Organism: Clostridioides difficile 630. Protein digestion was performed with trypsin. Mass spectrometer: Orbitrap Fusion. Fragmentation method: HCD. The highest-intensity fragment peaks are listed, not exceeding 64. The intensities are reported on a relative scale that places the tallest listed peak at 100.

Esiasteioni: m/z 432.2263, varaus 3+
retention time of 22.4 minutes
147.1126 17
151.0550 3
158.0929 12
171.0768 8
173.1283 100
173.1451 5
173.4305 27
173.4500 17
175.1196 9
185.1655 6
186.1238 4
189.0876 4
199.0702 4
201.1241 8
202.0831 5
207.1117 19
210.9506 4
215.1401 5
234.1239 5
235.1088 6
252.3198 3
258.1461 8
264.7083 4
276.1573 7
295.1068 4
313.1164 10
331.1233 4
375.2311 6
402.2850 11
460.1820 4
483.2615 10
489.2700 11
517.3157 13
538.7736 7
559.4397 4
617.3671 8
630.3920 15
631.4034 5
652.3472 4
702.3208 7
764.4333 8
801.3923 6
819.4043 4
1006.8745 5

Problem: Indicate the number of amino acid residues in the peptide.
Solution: 11 residues in total.

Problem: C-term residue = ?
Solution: Lysine (K).

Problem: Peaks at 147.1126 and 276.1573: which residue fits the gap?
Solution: The peaks are 129.0447 apart, matching glutamate (E) with residue mass 129.0426.

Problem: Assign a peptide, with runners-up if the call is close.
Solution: SLESNFKNVEK
Estimated confidence: 99%

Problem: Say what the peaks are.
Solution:
ion	m/z
y1	147.11
a2	173.13
b2	201.12
internal SN	202.08
y2-H2O	258.15
y2	276.16
y3	375.23
y8++	483.26
y4	489.27
y9-H2O++	538.77
y5	617.37
y6	764.43

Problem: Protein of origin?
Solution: 2-thiocytidine tRNA biosynthesis protein TtcA (CD630_23980, Q181Y4), residues 245 to 255.

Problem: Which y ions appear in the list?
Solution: y1, y2, y3, y4, y5, y6 and y8.

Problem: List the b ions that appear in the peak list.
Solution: b2.

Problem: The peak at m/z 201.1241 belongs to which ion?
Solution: mz=201.1241; ion=b2; description=the first 2 residues (SL), charge 1+